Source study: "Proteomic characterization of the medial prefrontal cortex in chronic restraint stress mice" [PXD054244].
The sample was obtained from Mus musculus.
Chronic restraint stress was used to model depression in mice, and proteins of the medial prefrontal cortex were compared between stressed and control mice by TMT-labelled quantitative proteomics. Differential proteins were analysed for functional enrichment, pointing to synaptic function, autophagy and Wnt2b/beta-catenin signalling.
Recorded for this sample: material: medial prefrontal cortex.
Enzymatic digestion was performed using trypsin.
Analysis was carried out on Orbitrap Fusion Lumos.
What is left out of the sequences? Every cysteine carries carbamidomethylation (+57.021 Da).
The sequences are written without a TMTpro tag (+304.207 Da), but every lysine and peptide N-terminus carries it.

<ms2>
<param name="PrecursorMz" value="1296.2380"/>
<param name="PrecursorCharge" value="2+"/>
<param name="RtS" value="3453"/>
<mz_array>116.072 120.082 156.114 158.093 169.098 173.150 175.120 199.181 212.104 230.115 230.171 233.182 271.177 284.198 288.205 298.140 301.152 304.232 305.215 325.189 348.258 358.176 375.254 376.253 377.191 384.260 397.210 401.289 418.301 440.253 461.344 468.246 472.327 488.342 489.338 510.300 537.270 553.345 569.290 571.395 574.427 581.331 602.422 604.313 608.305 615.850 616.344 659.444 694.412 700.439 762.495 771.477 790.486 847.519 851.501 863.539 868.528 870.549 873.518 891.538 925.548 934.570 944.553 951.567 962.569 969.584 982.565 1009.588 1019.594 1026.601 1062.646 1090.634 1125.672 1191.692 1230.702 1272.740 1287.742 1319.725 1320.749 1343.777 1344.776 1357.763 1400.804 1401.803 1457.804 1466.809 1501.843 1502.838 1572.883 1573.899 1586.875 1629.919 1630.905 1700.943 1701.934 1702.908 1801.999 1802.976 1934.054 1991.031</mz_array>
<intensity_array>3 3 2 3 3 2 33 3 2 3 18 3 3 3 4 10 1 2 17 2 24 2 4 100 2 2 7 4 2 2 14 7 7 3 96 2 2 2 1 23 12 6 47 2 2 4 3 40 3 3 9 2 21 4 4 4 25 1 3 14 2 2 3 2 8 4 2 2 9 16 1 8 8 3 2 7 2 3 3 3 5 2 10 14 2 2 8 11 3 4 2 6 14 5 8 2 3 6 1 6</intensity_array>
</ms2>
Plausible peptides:
  ALIGMTAGATGAFVGTPAEVALIR (confidence 0.99)
PTMs: only the fixed ones | Chemical formula: C110[13C]7H196N28[15N]2O33S | Calculated mass: 2590.4477 Da | Explained intensity: 86% | Protein: Mitochondrial 2-oxoglutarate/malate carrier protein (Slc25a11, Q9CR62) | Position in protein: 123-146 | Protein's organism: Mus musculus | Precursor neutral mass: 2590.461 Da | Order not fixed by the main ion series: none
Annotated peaks: 376.253 is b1, 489.338 is b2, 602.422 is b3, 659.444 is b4, 175.120 is y1, 868.528 is y8, 348.258 is a1, 571.395 is y5, 790.486 is b5, 305.215 is whole tag, 1026.601 is y10, 461.344 is a2, 1401.803 is y14 isotope, 891.538 is b6, 574.427 is a3, 1502.838 is y15 isotope, 298.140 is int. PAE, 1400.804 is y14, 1019.594 is b8, 762.495 is a5, 1701.934 is y18 isotope, 962.569 is b7, 1501.843 is y15, 1125.672 is y11, 1090.634 is b9, 468.246 is int. PAEVA, 397.210 is int. PAEV, 472.327 is y4, 1272.740 is y12, 581.331 is int. PAEVAL, 1629.919 is y17, 1802.976 is b17-H2O, 1700.943 is y18, 1344.776 is y13 isotope, 288.205 is y2, 1573.899 is y16 isotope, 401.289 is y3, 863.539 is a6, 969.584 is y9, 851.501 is y8-NH3, 158.093 is y1-NH3, 873.518 is b6-H2O, 1572.883 is y16, 700.439 is y6, 944.553 is b7-H2O, 169.098 is int. PA, 271.177 is y2-NH3, 1343.777 is y13, 284.198 is int. LIG, 1801.999 is y19, 120.082 is F immonium, 230.115 is int. TAG, 1466.809 is b13, 384.260 is y3-NH3, 934.570 is a7, 951.567 is y9-H2O, 1230.702 is b11-H2O, 771.477 is y7, 212.104 is int. TAG-H2O, 301.152 is int. TAGA